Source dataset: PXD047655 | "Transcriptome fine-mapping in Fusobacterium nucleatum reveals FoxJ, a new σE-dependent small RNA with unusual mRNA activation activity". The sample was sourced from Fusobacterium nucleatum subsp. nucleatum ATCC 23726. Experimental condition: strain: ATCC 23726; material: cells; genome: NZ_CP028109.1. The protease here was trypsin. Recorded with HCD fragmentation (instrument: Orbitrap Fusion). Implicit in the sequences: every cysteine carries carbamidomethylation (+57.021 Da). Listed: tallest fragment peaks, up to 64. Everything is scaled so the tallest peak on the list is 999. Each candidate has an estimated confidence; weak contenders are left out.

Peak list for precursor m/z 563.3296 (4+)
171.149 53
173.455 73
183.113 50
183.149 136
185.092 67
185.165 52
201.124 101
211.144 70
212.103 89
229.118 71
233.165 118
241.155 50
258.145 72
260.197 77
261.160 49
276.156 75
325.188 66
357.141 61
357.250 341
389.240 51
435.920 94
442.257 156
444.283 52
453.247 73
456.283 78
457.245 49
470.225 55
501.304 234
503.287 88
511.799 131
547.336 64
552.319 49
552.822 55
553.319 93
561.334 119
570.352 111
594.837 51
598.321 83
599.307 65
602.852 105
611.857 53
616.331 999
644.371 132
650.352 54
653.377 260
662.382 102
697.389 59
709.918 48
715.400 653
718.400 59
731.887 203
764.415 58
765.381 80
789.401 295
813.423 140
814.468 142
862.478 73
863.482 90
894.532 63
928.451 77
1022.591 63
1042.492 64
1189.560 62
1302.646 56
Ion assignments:
- y2, 260.197
- y3, 357.250
- y4, 444.283
- y5, 501.304
- y6, 616.331
- y7, 715.400
- y8, 814.468
- b3, 442.257
- b4, 570.352
- b7, 894.532
- b8, 1022.591
- b8(2+), 511.799
- b9(2+), 561.334
- b10(2+), 611.857
- b11(2+), 662.382
- y6-H2O, 598.321
- y6-NH3, 599.307
- y7-H2O, 697.389
- b6-NH3, 764.415
- b8-NH3(2+), 503.287
- b9-NH3(2+), 552.822
- b10-H2O(2+), 602.852
- b11-H2O(2+), 653.377
- b12-H2O(2+), 709.918
- VT-H2O internal, 183.113
- PI-CO internal, 183.149
- SP internal, 185.092
- VT internal, 201.124
- PI internal, 211.144
- PN internal, 212.103
- PNL internal, 325.188
- N[+0.9840]GSP internal, 357.141
- PNLQ internal, 453.247
- PNLQV internal, 552.319
Top hit: RVWKPNLQVTTLVVN[+0.9840]GSPIK - 99%
PTMs: deamidation on N15; Chemical formula: C103H172N28O28; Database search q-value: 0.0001; Taxon: Fusobacterium nucleatum